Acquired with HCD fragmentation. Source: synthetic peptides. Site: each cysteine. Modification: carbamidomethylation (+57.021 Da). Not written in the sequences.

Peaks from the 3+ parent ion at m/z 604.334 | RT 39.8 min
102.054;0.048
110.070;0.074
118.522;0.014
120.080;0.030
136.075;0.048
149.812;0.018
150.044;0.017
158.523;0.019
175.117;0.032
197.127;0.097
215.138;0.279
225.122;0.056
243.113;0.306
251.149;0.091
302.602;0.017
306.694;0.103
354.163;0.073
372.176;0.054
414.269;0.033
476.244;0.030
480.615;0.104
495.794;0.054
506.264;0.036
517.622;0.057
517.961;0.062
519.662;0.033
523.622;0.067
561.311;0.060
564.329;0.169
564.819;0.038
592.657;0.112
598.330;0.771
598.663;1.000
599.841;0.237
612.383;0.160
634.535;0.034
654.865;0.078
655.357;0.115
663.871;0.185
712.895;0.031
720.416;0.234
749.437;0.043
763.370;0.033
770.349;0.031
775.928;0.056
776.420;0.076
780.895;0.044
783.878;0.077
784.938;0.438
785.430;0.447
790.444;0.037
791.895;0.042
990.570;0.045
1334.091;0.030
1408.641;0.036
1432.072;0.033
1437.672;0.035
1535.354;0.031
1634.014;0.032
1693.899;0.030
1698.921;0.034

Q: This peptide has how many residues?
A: 15 residues long.

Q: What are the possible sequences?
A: EIEIQAHLQHPNILR 0.99

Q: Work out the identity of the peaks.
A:
mz,ion
102.054,a1
110.070,Imm-H
175.117,y1
215.138,a2
225.122,b2-H2O
251.149,internal HL
306.694,y5^2
354.163,b3-H2O
372.176,b3
495.794,y8^2
523.622,y13^3
564.329,y9^2
598.330,precursor-H2O^3
598.663,precursor-NH3^3
599.841,y10^2
612.383,y5
655.357,y11-NH3^2
663.871,y11^2
720.416,y12^2
749.437,y6
775.928,y13-H2O^2
776.420,y13-NH3^2
784.938,y13^2
990.570,y8